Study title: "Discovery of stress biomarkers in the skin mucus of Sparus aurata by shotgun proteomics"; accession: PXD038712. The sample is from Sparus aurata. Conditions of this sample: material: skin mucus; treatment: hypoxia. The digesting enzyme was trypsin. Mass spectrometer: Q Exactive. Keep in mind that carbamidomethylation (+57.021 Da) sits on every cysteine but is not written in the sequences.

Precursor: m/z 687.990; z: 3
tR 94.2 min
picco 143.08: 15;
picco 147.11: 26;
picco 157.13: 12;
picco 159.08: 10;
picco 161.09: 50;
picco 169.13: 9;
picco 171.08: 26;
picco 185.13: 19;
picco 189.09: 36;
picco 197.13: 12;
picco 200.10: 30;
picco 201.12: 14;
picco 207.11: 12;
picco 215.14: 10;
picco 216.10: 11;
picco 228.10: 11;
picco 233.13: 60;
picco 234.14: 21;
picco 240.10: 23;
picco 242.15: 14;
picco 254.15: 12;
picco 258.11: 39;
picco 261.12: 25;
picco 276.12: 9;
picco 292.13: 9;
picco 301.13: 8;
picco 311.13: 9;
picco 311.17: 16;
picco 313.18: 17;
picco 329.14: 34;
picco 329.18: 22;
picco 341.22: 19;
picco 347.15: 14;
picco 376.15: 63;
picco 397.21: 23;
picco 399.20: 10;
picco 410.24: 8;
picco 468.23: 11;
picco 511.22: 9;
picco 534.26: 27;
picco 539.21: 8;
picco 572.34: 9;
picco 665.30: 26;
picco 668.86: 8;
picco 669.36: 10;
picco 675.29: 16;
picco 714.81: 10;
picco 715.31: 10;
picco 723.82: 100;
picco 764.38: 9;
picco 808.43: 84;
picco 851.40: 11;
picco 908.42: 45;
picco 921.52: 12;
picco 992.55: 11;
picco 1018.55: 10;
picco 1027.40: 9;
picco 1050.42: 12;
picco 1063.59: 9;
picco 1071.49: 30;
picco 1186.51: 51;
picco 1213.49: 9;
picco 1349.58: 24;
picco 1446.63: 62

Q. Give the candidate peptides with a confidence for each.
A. TSSALGVPYDYGSVMHYSK (confidence 99%)

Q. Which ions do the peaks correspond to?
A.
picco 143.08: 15 unassigned;
picco 147.11: 26 y1;
picco 157.13: 12 int(AL-28);
picco 159.08: 10 int(SA);
picco 161.09: 50 a2;
picco 169.13: 9 int(VP-28);
picco 171.08: 26 b2-18;
picco 185.13: 19 int(AL);
picco 189.09: 36 b2;
picco 197.13: 12 int(VP);
picco 200.10: 30 unassigned;
picco 201.12: 14 unassigned;
picco 207.11: 12 unassigned;
picco 215.14: 10 unassigned;
picco 216.10: 11 unassigned;
picco 228.10: 11 unassigned;
picco 233.13: 60 int(PY-28);
picco 234.14: 21 y2;
picco 240.10: 23 unassigned;
picco 242.15: 14 int(ALG);
picco 254.15: 12 int(GVP);
picco 258.11: 39 b3-18;
picco 261.12: 25 int(PY);
picco 276.12: 9 b3;
picco 292.13: 9 unassigned;
picco 301.13: 8 int(HY);
picco 311.13: 9 unassigned;
picco 311.17: 16 unassigned;
picco 313.18: 17 unassigned;
picco 329.14: 34 b4-18;
picco 329.18: 22 int(SALG);
picco 341.22: 19 int(ALGV);
picco 347.15: 14 b4;
picco 376.15: 63 int(PYD);
picco 397.21: 23 y3;
picco 399.20: 10 unassigned;
picco 410.24: 8 unassigned;
picco 468.23: 11 unassigned;
picco 511.22: 9 unassigned;
picco 534.26: 27 y4;
picco 539.21: 8 int(PYDY);
picco 572.34: 9 unassigned;
picco 665.30: 26 y5;
picco 668.86: 8 unassigned;
picco 669.36: 10 unassigned;
picco 675.29: 16 y11^2;
picco 714.81: 10 y12-18^2;
picco 715.31: 10 y12-18^2 M+1;
picco 723.82: 100 y12^2;
picco 764.38: 9 y6;
picco 808.43: 84 unassigned;
picco 851.40: 11 y7;
picco 908.42: 45 y8;
picco 921.52: 12 unassigned;
picco 992.55: 11 unassigned;
picco 1018.55: 10 unassigned;
picco 1027.40: 9 unassigned;
picco 1050.42: 12 unassigned;
picco 1063.59: 9 unassigned;
picco 1071.49: 30 y9;
picco 1186.51: 51 y10;
picco 1213.49: 9 unassigned;
picco 1349.58: 24 y11;
picco 1446.63: 62 y12